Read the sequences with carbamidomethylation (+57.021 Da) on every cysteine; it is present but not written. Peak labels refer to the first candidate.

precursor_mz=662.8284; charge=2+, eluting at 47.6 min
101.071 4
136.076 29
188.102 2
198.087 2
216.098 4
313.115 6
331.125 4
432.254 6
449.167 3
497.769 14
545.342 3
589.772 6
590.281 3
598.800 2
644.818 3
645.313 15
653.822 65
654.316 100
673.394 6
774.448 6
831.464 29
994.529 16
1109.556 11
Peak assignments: a1 = 101.071 | imm(Y) = 136.076 | a2 = 188.102 | b2-H2O = 198.087 | b2 = 216.098 | b3-H2O = 313.115 | b3 = 331.125 | y3 = 432.254 | y8^2 = 497.769 | y4 = 545.342 | b10^2 = 589.772 | y10-NH3^2 = 590.281 | y10^2 = 598.800 | precursor-H2O^2 = 653.822 | precursor-NH3^2 = 654.316 | y5 = 673.394 | y6 = 774.448 | y7 = 831.464 | y8 = 994.529 | y9 = 1109.556
Likeliest peptide: QSDYGTQLREK
Match confidence: very high, 99%
PTMs: none | Formula: C55H89N17O21 | Monoisotopic mass: 1323.6419 Da | Precursor error: +0.3 ppm | Intensity explained: 94% | Order not shown by the fragments: R9-E10

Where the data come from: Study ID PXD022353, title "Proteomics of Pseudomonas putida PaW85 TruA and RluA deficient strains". In terms of species, the sample is from Pseudomonas putida KT2440. Experimental condition: strain: PaW85 (KT2440 isogenic); material: whole cells; genotype: rluA deletion; medium: M9 glucose + casamino acids; time: mid-log phase. The peptides come from proteins digested with trypsin. Acquisition instrument: LTQ Orbitrap XL.